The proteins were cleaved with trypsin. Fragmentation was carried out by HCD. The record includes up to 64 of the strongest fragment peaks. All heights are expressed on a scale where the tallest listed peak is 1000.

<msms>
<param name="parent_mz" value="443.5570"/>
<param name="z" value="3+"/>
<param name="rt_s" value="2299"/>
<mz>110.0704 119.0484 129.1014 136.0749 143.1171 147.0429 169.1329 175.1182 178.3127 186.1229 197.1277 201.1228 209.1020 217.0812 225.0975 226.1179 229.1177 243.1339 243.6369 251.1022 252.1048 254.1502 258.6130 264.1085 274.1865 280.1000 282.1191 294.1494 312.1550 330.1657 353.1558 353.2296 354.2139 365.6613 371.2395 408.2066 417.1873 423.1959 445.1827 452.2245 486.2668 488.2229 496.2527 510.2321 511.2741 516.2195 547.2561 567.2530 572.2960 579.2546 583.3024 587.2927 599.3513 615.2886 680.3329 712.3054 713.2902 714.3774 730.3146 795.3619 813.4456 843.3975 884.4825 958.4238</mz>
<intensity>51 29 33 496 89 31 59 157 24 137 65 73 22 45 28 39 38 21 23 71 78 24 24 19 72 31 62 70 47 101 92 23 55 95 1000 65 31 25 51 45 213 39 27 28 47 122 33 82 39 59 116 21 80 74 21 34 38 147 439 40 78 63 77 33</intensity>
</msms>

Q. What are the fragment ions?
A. {"immonium H": 110.0704, "immonium Y": 136.0749, "int PV-CO": 169.1329, "y1": 175.1182, "y3++": 186.1229, "int PV": 197.1277, "int DI-CO": 201.1228, "int HA": 209.1020, "int SH": 225.0975, "int DI": 229.1177, "y4++": 243.6369, "b5++": 258.6130, "int GSH-H2O": 264.1085, "y2": 274.1865, "int GSH": 282.1191, "int DPV": 312.1550, "int GSHA": 353.1558, "y3-H2O": 353.2296, "y3-NH3": 354.2139, "b7++": 365.6613, "y3": 371.2395, "a4": 417.1873, "int HAVD": 423.1959, "b4": 445.1827, "y4": 486.2668, "a5": 488.2229, "y9++": 511.2741, "b5": 516.2195, "y11++": 583.3024, "a6": 587.2927, "y5": 599.3513, "b6": 615.2886, "b7-H2O": 712.3054, "y6": 714.3774, "b7": 730.3146, "y7": 813.4456, "b8": 843.3975, "y8": 884.4825, "b9": 958.4238}

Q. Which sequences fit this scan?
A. YGSHAVDIDPVR, confident, 99%

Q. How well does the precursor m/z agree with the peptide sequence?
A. The calculated value is m/z 443.5580, and the resulting error is -2.2 ppm.